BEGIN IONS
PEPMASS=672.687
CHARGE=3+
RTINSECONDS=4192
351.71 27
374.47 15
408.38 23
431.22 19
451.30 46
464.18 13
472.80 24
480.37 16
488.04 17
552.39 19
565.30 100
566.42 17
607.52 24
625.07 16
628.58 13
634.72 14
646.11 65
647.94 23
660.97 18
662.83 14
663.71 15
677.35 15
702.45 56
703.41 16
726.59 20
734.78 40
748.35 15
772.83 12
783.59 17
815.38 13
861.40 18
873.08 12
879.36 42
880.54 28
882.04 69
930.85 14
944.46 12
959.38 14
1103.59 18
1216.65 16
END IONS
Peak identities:
451.30  y1 +K[TMTpro]
565.30  y2 +N
702.45  y3 +H
351.71  y3²⁺
815.38  y4 +L
408.38  y4²⁺
944.46  y5 +E
472.80  y5²⁺
772.83  y10²⁺
959.38  b5
480.37  b5²⁺
726.59  b9²⁺
783.59  b10²⁺ +N
748.35  b4-H3PO4
861.40  b5-H3PO4
431.22  b5-H3PO4²⁺
488.04  b6-H3PO4²⁺
1103.59  b7-H3PO4
552.39  b7-H3PO4²⁺
1216.65  b8-H3PO4
677.35  b9-H3PO4²⁺
734.78  b10-H3PO4²⁺
566.42  y2 13C
703.41  y3 13C
Likeliest peptide: [TMTpro]-S[Phospho]MENLIELHNK[TMTpro]
Confidence: confident, 99%
Matched intensity: 60% | Backbone bonds with an ion: 7 of 10 | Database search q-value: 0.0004 | From protein: Tubby-related protein 3 (Tulp3, O88413) | Residues the ladder does not order: M2-L5

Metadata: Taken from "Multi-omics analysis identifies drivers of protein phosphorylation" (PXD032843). The sample analysed here came from Mus musculus. The sample: strain: Collaborative Cross strains (mixed in multiplex); material: kidney; treatment: fasted 6 hours; extract: Fe-NTA phosphopeptide enrichment; multiplexed samples: male and female mice of 58 Collaborative Cross strains plus pooled reference. Digestion was done with trypsin. Precursors were fragmented using CID. Fragment masses are of low resolution, good to about 0.5 m/z.